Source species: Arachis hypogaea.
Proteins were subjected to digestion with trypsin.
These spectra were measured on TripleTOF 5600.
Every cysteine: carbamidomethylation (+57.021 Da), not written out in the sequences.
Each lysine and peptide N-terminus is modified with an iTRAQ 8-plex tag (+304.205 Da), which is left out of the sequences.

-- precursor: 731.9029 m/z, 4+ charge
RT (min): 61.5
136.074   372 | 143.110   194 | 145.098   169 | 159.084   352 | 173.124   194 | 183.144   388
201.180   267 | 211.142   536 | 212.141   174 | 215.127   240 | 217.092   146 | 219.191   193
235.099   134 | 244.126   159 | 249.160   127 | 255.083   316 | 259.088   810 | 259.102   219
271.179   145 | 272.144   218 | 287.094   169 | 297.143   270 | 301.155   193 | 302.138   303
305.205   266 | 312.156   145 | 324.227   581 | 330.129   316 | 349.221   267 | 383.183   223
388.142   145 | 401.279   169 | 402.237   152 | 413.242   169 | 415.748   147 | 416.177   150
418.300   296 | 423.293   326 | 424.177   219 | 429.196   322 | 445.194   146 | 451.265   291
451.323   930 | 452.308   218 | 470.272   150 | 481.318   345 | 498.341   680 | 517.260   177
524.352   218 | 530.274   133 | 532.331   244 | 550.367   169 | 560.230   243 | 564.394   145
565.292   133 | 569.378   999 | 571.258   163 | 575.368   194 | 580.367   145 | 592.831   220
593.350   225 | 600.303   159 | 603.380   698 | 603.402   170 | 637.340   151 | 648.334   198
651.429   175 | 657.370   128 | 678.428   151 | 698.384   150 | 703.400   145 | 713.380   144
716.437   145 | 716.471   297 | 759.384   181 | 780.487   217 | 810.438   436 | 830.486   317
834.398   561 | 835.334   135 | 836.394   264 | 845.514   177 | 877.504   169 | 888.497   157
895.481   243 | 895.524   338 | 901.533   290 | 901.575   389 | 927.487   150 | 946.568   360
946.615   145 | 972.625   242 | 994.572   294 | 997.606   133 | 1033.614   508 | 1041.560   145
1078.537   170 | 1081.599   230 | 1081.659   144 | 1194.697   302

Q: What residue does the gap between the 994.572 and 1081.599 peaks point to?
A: They sit 87.027 apart, and that matches serine (S) (residue mass 87.032).

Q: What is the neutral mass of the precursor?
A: First m/z − 1.00728, then × 4: 2923.582 Da.

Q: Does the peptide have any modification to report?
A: No, none.

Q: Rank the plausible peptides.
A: INAINAATEAACLILSVDETVK (prob. 99%)

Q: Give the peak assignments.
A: y1 at 451.323, y3 at 651.429, y4 at 780.487, y6 at 994.572, y7 at 1081.599, y8 at 1194.697, b1 at 418.300, b2 at 532.331, b3 at 603.380, b4 at 716.471, b6 at 901.533, y5-H2O at 877.504

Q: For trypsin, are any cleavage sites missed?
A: It has none.

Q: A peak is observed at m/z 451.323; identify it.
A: For m/z 451.323, the assignment is y1: the last residue (K), charge 1+.

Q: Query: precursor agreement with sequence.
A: Using the theoretical m/z of 731.9110, one obtains an error of -11.1 ppm.

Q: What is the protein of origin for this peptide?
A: 3-hydroxy-3-methylglutaryl coenzyme A reductase (Ahy_A07g031576, A0A445C4E1), residues 1138 to 1159 (not unique: other genes encoding it, 1).